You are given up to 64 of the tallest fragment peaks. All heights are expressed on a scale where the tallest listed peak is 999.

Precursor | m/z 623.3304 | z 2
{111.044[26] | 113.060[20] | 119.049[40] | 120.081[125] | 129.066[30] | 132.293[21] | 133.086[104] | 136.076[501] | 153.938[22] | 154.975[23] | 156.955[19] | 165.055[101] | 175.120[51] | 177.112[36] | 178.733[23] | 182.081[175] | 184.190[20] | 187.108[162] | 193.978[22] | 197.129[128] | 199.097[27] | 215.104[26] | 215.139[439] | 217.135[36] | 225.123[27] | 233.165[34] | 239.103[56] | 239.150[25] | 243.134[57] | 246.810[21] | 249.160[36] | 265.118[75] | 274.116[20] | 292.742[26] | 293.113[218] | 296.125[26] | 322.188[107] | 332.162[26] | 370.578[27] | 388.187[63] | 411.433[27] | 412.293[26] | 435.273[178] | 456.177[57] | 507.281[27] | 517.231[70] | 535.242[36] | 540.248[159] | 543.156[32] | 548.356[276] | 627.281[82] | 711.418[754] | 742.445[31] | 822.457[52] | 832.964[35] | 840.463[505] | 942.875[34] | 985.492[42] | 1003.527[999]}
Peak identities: {"175.12": "y1 +R", "322.19": "y2 +F", "435.27": "y3 +I", "548.36": "y4 +I", "711.42": "y5 +Y", "840.46": "y6 +E", "1003.53": "y7 +Y", "243.13": "b2 +EI", "535.24": "b4 +YE", "822.46": "y6-H2O", "225.12": "b2-H2O", "388.19": "b3-H2O", "517.23": "b4-H2O", "215.14": "a2", "265.12": "internal-YE-CO", "293.11": "internal-YE", "456.18": "internal-YEY", "120.08": "Imm-F", "136.08": "Imm-Y"}
Likeliest peptide: EIYEYIIFR
Estimated confidence: 0.99
Formula: C61H88N12O16
Calculated monoisotopic mass: 1244.6441 Da
Share of listed intensity explained: 71%
Cleavages seen: 7 of 8
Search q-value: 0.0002
Observed mass: 1244.646 Da

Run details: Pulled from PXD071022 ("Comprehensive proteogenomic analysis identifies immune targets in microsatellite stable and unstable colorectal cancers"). Organism: Homo sapiens. Experimental condition: material: primary tumor tissue (colon); clinical group: colorectal adenocarcinoma; extract: HLA class I peptides (W6/32 immunoprecipitation). Enzyme field: none; sample not digested. The peptides were measured on Orbitrap Ascend.